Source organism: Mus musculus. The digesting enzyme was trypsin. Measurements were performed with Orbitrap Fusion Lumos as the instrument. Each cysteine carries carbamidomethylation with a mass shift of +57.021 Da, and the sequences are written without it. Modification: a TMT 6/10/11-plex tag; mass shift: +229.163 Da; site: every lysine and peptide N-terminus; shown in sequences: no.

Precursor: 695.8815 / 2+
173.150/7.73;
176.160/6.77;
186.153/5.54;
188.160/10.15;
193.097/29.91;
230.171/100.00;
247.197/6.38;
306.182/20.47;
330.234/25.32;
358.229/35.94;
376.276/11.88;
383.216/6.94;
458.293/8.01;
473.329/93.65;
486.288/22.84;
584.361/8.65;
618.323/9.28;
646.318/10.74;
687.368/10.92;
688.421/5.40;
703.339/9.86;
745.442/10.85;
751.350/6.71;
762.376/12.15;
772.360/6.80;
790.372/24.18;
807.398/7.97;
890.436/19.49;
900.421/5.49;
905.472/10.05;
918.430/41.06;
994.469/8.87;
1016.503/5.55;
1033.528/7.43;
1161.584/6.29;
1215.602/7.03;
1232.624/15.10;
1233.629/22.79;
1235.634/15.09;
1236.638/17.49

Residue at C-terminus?
Lysine, K.

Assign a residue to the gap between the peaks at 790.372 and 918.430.
Measured gap 128.058 versus residue mass 128.059: a match to glutamine (Q).

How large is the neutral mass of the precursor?
Neutral mass: 1389.748 Da; formula: (m/z − 1.00728) × 2.

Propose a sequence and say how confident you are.
#1 QQCGSQPK (99%)

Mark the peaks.
intact tag: 230.171
a1: 330.234
b1: 358.229
y1: 376.276
a2: 458.293
y2: 473.329
b2: 486.288
y3-NH3: 584.361
a3: 618.323
b3: 646.318
prec-NH3 2+: 687.368
y4: 688.421
b4: 703.339
y5: 745.442
a5: 762.376
b5-H2O: 772.360
b5: 790.372
a6: 890.436
b6-H2O: 900.421
y6: 905.472
b6: 918.430
y7-NH3: 1016.503
y7: 1033.528

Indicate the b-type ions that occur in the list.
b1, b2, b3, b4, b5 and b6.

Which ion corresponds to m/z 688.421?
The peak at m/z 688.421 comes from y4, that is, the last 4 residues (SQPK), charge 1+.